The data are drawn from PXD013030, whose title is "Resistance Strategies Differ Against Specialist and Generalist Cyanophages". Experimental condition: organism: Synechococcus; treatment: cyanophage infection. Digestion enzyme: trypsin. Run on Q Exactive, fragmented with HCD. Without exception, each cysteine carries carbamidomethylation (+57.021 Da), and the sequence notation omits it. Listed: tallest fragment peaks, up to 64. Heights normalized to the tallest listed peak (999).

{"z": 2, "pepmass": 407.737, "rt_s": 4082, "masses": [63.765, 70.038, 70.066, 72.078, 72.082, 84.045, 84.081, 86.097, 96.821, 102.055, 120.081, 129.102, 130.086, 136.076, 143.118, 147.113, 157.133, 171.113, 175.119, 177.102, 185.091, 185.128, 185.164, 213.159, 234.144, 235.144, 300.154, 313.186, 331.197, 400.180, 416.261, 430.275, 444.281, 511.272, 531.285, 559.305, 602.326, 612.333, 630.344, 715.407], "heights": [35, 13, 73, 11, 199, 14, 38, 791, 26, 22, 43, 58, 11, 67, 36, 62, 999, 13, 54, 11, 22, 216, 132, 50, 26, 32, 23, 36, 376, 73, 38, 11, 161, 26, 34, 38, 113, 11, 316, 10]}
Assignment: AIADLPSK (99%)
Elemental formula: C36H63N9O12
Calculated mass: 813.4596 Da
Explained intensity: 75%
Backbone bonds with an ion: 6 of 7
Measured neutral mass: 813.459 Da
Annotation: 147.113: y1, 234.144: y2, 331.197: y3, 444.281: y4, 559.305: y5, 630.344: y6, 185.128: b2, 129.102: y1-H2O, 130.086: y1-NH3, 313.186: y3-H2O, 612.333: y6-H2O, 157.133: a2, 185.091: PS internal, 300.154: IAD internal, 70.066: P immonium, 84.081: K-NH3 immonium, 86.097: L/I immonium